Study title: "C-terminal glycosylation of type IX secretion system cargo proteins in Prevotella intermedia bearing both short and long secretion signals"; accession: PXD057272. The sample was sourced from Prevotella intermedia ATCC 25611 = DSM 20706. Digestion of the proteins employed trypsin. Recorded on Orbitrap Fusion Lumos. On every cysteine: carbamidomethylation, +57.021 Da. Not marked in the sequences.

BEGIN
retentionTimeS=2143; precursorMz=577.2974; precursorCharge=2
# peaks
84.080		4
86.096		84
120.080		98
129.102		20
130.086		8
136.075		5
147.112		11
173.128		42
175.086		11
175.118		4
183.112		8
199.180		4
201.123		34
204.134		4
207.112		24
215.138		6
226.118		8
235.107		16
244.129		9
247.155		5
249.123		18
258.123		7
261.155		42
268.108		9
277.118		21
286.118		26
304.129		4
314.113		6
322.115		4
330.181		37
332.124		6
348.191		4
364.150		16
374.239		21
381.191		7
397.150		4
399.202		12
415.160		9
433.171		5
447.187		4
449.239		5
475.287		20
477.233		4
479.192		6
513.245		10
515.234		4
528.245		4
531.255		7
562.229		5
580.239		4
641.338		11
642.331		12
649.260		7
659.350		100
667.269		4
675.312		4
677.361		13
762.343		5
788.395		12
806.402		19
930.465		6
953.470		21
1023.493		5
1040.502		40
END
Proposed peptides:
#1 ISFEW(ox)TINK	good, 90%
Molecular formula: C54H80N12O16; Theoretical neutral mass: 1152.5815 Da; Precursor error: -1.1 ppm; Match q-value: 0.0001; Measured neutral mass: 1152.580 Da; Residues the ladder does not order: none
Fragment assignments: y1 (147.11), y2 (261.16), y3 (374.24), y4 (475.29), y5 (677.36), y6 (806.40), y7 (953.47), y8 (1040.50), b2 (201.12), b3 (348.19), b4 (477.23), y1-H2O (129.10), y1-NH3 (130.09), y2-NH3 (244.13), y5-H2O (659.35), y6-H2O (788.40), b2-H2O (183.11), b3-H2O (330.18), b6-H2O (762.34), a2 (173.13), a4 (449.24), SF-CO internal (207.11), TI internal (215.14), SF internal (235.11), FE-CO internal (249.12), FE internal (277.12), W(ox)T-H2O internal (286.12), W(ox)T internal (304.13), EW(ox)-H2O internal (314.11), EW(ox) internal (332.12), SFE internal (364.15), EW(ox)T-H2O internal (415.16), EW(ox)T internal (433.17), FEW(ox) internal (479.19), W(ox)TIN internal (531.26), FEW(ox)T internal (580.24), K-NH3 immonium (84.08), L/I immonium (86.10), F immonium (120.08)